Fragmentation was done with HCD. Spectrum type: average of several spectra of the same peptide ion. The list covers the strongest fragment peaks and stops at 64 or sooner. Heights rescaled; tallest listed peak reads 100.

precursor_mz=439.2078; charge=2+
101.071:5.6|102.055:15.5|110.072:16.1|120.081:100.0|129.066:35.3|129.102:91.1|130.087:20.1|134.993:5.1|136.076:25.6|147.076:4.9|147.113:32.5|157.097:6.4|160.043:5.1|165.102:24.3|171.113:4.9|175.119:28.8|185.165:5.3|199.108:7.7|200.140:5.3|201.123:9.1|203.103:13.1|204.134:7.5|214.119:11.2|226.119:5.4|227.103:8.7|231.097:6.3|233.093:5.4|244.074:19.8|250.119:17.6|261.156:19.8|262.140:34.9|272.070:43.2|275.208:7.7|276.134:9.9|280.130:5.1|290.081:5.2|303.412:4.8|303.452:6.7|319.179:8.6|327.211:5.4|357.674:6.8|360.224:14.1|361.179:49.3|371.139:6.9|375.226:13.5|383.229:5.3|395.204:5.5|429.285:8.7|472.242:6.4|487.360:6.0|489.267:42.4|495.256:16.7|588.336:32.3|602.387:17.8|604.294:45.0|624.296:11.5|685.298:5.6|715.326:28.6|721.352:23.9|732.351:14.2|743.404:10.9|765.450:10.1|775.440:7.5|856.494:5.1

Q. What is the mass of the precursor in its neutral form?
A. It comes to 876.401 Da, via (m/z − 1.00728) × 2.

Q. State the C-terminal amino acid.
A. It is lysine (K).

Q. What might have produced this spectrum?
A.
1. EC(+57.02)VNIDK - 0.99

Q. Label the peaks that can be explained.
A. 102.055 is a_1; 129.102 is y_1-H2O; 130.087 is y_1-NH3; 147.113 is y_1; 262.140 is y_2; 272.070 is b_2-H2O; 290.081 is b_2; 371.139 is b_3-H2O; 375.226 is y_3; 472.242 is y_4-NH3; 489.267 is y_4; 588.336 is y_5

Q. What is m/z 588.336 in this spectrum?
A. The ion at m/z 588.336 is y_5, corresponding to the last 5 residues (VNIDK), charge 1+.